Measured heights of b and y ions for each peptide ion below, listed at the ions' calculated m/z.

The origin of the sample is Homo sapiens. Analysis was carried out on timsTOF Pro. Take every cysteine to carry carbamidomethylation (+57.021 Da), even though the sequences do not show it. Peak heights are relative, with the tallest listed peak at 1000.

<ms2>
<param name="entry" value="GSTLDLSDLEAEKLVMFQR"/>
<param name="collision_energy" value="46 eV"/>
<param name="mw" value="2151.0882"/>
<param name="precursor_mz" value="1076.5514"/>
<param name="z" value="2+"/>
<mz>246.108 359.193 450.246 474.219 581.286 587.304 674.336 680.355 789.362 793.439 902.447 921.534 1031.489 1050.576 1121.614 1231.569 1250.656 1565.799 1571.816</mz>
<rel>262 402 234 486 654 374 486 346 252 365 682 1000 393 645 514 196 477 93 327</rel>
<assignment>"b3" "b4" "y3" "b5" "y4" "b6" "b7" "y5" "b8" "y6" "b9" "y7" "b10" "y8" "y9" "b12" "y10" "y13" "b15"</assignment>
</ms2>

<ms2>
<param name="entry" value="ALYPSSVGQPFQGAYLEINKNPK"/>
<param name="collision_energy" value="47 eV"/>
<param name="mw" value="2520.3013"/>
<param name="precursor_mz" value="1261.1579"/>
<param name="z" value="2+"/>
<mz>244.166 348.192 358.208 445.245 600.346 842.473 903.457 1000.510</mz>
<rel>686 259 697 259 438 393 652 1000</rel>
<assignment>"y2" "b3" "y3" "b4" "y5" "y7" "b9" "b10"</assignment>
</ms2>

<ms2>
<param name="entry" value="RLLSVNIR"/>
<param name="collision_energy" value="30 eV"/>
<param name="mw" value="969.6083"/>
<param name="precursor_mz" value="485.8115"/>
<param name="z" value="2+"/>
<mz>270.192 288.203 383.277 402.246 470.309 501.314 569.377 588.346 683.420 701.430 796.504 814.515</mz>
<rel>568 311 212 402 606 333 500 326 705 1000 288 742</rel>
<assignment>"b2" "y2" "b3" "y3" "b4" "y4" "b5" "y5" "b6" "y6" "b7" "y7"</assignment>
</ms2>

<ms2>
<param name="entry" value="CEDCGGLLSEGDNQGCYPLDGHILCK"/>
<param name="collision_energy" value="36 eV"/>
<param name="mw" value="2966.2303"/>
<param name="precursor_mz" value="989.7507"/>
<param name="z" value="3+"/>
<mz>290.081 307.143 405.107 420.228 526.781 565.138 608.313 622.160 679.181 716.839 727.392 780.869 792.265 837.890 842.419 895.403 905.349 923.914 988.435 992.381 1031.952 1052.556 1088.494 1121.424 1145.036 1173.546 1178.445 1202.057 1215.619 1217.970 1274.512 1282.072 1293.472 1339.586</mz>
<rel>523 568 944 636 989 932 636 682 932 546 114 773 239 125 398 489 580 636 1000 352 114 511 534 352 273 114 511 261 239 250 557 523 421 443</rel>
<assignment>"b2" "y2" "b3" "y3" "y9++" "b4" "y10++" "b5" "b6" "y12++" "y6" "y13++" "b7" "y14++" "y7" "y15++" "b8" "y16++" "y17++" "b9" "y18++" "y9" "y19++" "b10" "y20++" "y21++" "b11" "y22++" "y10" "b22++" "b23++" "y23++" "b12" "y24++"</assignment>
</ms2>

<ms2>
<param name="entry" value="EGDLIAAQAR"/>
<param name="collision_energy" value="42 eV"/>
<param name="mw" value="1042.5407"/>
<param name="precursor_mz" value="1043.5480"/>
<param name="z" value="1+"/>
<mz>187.071 445.252 516.289 599.304 670.341 742.457 857.484</mz>
<rel>185 685 481 204 1000 981 241</rel>
<assignment>"b2" "y4" "y5" "b6" "b7" "y7" "y8"</assignment>
</ms2>

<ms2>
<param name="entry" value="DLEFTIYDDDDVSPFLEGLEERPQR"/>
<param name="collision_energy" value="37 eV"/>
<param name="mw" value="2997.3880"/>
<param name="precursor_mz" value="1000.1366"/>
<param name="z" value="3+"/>
<mz>229.118 358.161 505.229 606.277 613.828 719.361 828.939 1001.479 1058.993 1140.524 1197.066 1247.590 1321.125 1385.646</mz>
<rel>835 546 845 412 516 340 1000 897 567 876 516 309 340 392</rel>
<assignment>"b2" "b3" "b4" "b5" "y10++" "b6" "y14++" "y17++" "y18++" "y19++" "y20++" "y21++" "y22++" "y23++"</assignment>
</ms2>

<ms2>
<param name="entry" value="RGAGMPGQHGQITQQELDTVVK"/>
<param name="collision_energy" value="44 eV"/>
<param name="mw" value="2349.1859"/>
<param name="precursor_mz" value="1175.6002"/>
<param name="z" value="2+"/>
<mz>246.181 345.250 446.297 473.229 561.324 674.408 755.362 1190.585 1273.700</mz>
<rel>431 833 444 1000 597 153 153 528 597</rel>
<assignment>"y2" "y3" "y4" "b5" "y5" "y6" "b8" "b12" "y11"</assignment>
</ms2>

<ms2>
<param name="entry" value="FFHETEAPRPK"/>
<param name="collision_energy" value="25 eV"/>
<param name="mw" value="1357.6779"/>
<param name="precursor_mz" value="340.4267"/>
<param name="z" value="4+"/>
<mz>244.166 396.172 400.267 432.203 464.248 497.319 568.357 697.399 798.447 927.489</mz>
<rel>418 265 388 265 775 1000 490 551 602 204</rel>
<assignment>"y2" "b6++" "y3" "b3" "y8++" "y4" "y5" "y6" "y7" "y8"</assignment>
</ms2>

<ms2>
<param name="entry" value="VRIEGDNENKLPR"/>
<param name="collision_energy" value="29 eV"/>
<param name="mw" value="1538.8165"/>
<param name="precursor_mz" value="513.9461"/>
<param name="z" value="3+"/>
<mz>249.655 256.177 272.172 314.200 369.261 378.722 385.256 435.743 457.222 493.257 498.303 513.351 555.325 578.291 627.394 634.833 670.352 756.436 784.395 913.437 1027.480 1042.528 1155.575</mz>
<rel>468 432 432 374 525 345 281 223 475 288 302 1000 281 317 554 86 712 86 309 201 151 72 166</rel>
<assignment>"b4++" "b2" "y2" "y5++" "b3" "y6++" "y3" "y7++" "b8++" "y8++" "b4" "y4" "b5" "b10++" "y5" "b11++" "b6" "y6" "b7" "b8" "b9" "y9" "b10"</assignment>
</ms2>

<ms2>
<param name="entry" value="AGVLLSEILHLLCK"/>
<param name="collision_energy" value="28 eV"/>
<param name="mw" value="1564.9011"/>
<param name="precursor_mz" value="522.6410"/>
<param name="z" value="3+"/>
<mz>307.143 341.218 420.228 454.302 513.294 533.312 556.810 613.352 669.894 670.370 670.377 719.429 783.455 783.461 896.539 896.545 1025.581 1112.613</mz>
<rel>881 393 345 560 798 488 1000 881 821 262 905 250 595 286 357 274 583 667</rel>
<assignment>"y2" "b4" "y3" "b5" "y8++" "y4" "y9++" "y10++" "y11++" "y5" "b7" "y12++" "y6" "b8" "y7" "b9" "y8" "y9"</assignment>
</ms2>

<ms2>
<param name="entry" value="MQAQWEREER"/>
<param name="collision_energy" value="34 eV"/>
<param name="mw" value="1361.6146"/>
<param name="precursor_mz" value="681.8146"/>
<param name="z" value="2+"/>
<mz>260.106 304.162 331.143 433.204 459.202 589.305 645.281 774.324 1032.486 1059.468 1188.510</mz>
<rel>629 855 113 340 804 1000 113 103 433 113 557</rel>
<assignment>"b2" "y2" "b3" "y3" "b4" "y4" "b5" "b6" "y7" "b8" "b9"</assignment>
</ms2>

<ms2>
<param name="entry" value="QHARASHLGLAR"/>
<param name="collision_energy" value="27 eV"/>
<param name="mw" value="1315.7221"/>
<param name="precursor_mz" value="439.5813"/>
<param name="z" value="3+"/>
<mz>266.125 333.706 377.222 394.699 412.741 493.263 526.310 529.346 536.294 564.300 651.332 666.405 753.437 788.391 824.474</mz>
<rel>223 271 175 138 294 152 115 1000 334 327 450 97 152 193 301</rel>
<assignment>"b2" "y6++" "y7++" "b7++" "y8++" "b4" "y10++" "y5" "b10++" "b5" "b6" "y6" "y7" "b7" "y8"</assignment>
</ms2>